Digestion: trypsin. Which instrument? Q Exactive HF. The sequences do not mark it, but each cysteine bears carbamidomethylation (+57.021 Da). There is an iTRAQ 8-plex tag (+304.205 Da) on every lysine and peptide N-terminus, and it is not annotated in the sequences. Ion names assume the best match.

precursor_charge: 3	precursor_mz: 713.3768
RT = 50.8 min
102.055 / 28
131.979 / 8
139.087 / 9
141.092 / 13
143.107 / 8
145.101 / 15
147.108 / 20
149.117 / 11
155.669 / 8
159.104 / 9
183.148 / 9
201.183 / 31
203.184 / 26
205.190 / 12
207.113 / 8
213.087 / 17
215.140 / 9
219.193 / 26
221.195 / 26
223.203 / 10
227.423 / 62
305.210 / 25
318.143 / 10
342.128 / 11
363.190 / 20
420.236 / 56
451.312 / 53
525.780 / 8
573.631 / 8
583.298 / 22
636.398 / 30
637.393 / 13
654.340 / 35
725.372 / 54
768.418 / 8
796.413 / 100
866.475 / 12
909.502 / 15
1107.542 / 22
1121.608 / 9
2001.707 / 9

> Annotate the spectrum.
451.312  y1 +K
636.398  y3 +GQ
866.475  y5 +TE
573.631  y13(3+)
420.236  b1 +N(deam)
583.298  b2 +Y
654.340  b3 +A
725.372  b4 +A
796.413  b5 +A
909.502  b6 +L
1107.542  b8-H2O
768.418  a5
102.055  imm(E)
305.210  tag ion

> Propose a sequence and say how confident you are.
{"N(deam)YAAALESFTEGQK": "99%"}